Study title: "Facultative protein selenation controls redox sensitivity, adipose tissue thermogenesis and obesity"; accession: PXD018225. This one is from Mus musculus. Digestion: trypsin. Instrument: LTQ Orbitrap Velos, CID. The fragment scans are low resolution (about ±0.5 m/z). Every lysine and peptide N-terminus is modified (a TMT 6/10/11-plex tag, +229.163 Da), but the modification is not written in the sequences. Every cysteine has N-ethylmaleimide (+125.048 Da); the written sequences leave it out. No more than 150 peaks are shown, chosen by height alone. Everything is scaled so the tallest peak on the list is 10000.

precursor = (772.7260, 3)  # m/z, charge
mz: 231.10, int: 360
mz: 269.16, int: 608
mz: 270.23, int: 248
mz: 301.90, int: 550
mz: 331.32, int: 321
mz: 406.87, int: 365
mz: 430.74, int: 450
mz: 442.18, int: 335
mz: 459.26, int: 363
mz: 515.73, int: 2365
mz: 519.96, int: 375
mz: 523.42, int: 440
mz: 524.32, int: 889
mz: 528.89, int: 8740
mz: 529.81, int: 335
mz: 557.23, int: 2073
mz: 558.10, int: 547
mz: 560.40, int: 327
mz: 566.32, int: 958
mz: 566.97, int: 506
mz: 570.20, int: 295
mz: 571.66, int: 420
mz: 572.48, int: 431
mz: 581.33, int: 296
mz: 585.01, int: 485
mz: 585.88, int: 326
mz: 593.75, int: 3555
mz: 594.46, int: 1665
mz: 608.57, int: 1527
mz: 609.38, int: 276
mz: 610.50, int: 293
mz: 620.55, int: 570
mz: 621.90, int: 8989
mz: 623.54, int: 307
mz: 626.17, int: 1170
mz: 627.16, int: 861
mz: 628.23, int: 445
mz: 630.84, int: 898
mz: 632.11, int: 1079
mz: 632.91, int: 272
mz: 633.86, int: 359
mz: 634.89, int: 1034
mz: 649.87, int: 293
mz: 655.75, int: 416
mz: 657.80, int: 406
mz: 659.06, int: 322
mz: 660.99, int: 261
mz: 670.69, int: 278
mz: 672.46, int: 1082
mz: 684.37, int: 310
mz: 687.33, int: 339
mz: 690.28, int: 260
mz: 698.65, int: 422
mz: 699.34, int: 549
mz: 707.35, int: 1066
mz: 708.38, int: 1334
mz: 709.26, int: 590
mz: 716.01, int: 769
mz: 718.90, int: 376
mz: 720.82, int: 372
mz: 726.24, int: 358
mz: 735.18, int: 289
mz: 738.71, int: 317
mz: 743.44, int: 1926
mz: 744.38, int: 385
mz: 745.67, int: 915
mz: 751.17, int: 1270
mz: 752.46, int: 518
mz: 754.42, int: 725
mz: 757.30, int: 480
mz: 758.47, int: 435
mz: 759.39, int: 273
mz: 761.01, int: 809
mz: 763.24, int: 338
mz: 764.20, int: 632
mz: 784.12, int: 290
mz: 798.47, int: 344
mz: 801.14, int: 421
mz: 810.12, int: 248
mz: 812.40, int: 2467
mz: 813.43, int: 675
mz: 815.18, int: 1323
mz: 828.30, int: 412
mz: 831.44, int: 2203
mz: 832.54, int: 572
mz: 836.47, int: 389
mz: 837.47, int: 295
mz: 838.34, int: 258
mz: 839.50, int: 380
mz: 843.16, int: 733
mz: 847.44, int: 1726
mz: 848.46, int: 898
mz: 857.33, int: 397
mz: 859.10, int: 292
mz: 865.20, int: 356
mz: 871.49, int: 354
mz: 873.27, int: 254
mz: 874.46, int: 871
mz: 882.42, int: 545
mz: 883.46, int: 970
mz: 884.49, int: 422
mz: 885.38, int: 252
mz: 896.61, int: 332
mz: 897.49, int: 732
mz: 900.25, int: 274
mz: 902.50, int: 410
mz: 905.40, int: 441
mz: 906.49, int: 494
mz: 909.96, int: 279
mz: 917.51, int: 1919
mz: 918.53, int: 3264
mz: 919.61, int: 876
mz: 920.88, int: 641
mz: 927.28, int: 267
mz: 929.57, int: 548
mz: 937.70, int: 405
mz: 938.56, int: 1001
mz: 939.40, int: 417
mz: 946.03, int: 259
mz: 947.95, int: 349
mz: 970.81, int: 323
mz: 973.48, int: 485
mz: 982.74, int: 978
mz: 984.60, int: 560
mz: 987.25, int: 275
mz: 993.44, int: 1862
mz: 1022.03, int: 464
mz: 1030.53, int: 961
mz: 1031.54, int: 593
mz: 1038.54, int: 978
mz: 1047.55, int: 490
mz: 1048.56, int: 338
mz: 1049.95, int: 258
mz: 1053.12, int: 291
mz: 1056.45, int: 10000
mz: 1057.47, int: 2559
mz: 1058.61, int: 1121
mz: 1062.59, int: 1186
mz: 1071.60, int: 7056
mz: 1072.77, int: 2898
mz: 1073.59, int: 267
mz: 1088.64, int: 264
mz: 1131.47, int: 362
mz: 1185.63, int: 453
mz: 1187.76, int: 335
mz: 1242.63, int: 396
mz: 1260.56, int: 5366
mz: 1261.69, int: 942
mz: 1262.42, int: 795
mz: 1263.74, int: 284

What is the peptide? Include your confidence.
CIGAIAM(ox)TEPGAGSDLQGVR
Assignment confidence: firm
Alternative assignments: none in contention

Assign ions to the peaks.
459.26,y4
687.33,y6
831.44,y8
902.50,y9
1056.45,y11
528.89,y11 2+
1185.63,y12
593.75,y12 2+
699.34,b4
812.40,b5
883.46,b6
1030.53,b7
1131.47,b8
1260.56,b9
743.44,b12 2+
993.44,b17 2+
1071.60,b19 2+
634.89,y13-H2O 2+
1062.59,b19-H2O 2+
832.54,y8 M+1
1031.54,b7 M+1
1057.47,y11 M+1
1261.69,b9 M+1

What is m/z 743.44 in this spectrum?
The peak at m/z 743.44 belongs to b12 2+, i.e. the first 12 residues (CIGAIAMTEPGA), charge 2+.

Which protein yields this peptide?
Long-chain specific acyl-CoA dehydrogenase, mitochondrial (Acadl, P51174), residues 166 to 185.

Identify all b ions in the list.
b4, b5, b6, b7, b8, b9, b12, b17 and b19.